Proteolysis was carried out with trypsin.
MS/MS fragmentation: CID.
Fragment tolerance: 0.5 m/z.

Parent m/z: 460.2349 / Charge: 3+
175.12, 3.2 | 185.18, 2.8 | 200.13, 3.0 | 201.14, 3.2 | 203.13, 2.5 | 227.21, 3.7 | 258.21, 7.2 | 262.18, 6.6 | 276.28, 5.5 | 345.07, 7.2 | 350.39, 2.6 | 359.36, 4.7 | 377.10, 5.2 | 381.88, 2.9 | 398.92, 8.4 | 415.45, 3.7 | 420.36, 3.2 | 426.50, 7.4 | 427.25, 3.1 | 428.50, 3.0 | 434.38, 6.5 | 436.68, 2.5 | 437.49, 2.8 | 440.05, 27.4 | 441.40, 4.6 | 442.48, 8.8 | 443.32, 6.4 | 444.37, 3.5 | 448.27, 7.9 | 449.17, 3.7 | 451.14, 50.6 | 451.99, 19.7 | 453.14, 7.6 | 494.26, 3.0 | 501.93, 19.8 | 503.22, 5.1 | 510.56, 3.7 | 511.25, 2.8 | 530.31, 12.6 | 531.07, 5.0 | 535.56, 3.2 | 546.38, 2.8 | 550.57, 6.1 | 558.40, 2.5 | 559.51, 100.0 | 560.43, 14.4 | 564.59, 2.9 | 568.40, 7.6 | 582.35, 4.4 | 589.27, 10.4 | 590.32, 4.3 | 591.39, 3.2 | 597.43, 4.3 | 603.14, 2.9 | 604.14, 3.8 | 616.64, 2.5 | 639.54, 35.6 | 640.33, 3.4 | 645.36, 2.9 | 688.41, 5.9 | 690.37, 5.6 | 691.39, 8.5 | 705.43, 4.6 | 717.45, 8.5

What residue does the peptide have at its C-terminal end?
The residue is lysine (K).

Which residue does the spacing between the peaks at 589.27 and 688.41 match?
The spacing comes out at 99.14. That corresponds to valine (V), residue mass 99.07.

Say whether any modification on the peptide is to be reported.
Yes; carbamidomethylation on C2.

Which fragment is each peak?
359.36 [y3]; 589.27 [y5]; 688.41 [y6]; 559.51 [y10^2+]; 639.54 [y11^2+]; 262.18 [b2]; 377.10 [b3]; 691.39 [b6]; 501.93 [y9^2+ or b9-H2O^2+]; 590.32 [y5 M+1]

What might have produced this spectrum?
TC(+57.02)DVSKVDDVIK
Conf.: 0.99

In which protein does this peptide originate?
UDP-glucose:glycoprotein glucosyltransferase 1 (A0A8W8IXA6), residues 148 to 159 (other genes whose proteins hold it: 1).